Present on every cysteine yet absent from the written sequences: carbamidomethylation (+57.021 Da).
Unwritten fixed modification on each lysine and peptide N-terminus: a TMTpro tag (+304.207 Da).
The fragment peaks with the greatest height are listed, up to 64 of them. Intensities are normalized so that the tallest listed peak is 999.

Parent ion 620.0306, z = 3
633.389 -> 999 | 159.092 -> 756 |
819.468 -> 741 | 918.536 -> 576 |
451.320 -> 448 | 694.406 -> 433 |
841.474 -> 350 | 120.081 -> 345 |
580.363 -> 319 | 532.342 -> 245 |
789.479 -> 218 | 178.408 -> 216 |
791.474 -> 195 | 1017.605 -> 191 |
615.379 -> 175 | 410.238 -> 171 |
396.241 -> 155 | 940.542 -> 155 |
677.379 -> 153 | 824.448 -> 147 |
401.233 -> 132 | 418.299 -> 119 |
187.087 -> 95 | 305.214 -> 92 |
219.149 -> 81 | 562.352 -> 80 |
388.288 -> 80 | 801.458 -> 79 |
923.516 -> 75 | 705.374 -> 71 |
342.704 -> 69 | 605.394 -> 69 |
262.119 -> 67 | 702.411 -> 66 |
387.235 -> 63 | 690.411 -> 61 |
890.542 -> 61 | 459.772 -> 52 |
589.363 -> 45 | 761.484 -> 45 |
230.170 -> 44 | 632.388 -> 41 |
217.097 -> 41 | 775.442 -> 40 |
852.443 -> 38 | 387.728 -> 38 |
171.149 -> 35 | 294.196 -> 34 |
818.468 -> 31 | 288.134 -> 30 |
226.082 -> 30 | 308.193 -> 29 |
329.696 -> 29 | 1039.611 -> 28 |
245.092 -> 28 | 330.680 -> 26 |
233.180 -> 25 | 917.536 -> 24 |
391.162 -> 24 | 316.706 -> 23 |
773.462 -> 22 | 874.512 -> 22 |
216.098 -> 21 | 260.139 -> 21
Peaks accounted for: 451.32 (y(1) +K) | 580.36 (y(2) +E) | 694.41 (y(3) +N) | 841.47 (y(4) +F) | 940.54 (y(5) +V) | 1039.61 (y(6) +V) | 418.30 (b(1) +L) | 532.34 (b(2) +N) | 633.39 (b(3) +T) | 819.47 (b(4) +W) | 918.54 (b(5) +V) | 1017.61 (b(6) +V) | 562.35 (y(2)-H2O) | 677.38 (y(3)-NH3) | 824.45 (y(4)-NH3) | 923.52 (y(5)-NH3) | 615.38 (b(3)-H2O) | 801.46 (b(4)-H2O) | 605.39 (a(3)) | 791.47 (a(4)) | 890.54 (a(5)) | 216.10 (int. NT) | 260.14 (int. TW-CO) | 262.12 (int. FN) | 288.13 (int. TW) | 391.16 (int. FNE) | 120.08 (immonium F) | 159.09 (immonium W) | 305.21 (cleaved tag)
Interpretation: LNTWVVFNEK
Probability: 0.99
Error: +2.9 ppm | Matched intensity: 76% | Bond coverage: 9 of 9 | Protein: Nesprin-2 (SYNE2, Q8WXH0) | Residues: 5916-5925 | Measured neutral mass: 1857.070 Da

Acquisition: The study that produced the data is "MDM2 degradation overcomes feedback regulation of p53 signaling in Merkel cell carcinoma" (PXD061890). The material is from Homo sapiens. Cells lysed in 8 M urea/EPPS, reduced (TCEP), alkylated (iodoacetamide), methanol-chloroform precipitated, trypsin digested, TMT labelled and fractionated; analysed on Orbitrap Fusion Lumos. The proteins were cleaved with trypsin. Recorded with HCD fragmentation (instrument: Orbitrap Fusion Lumos).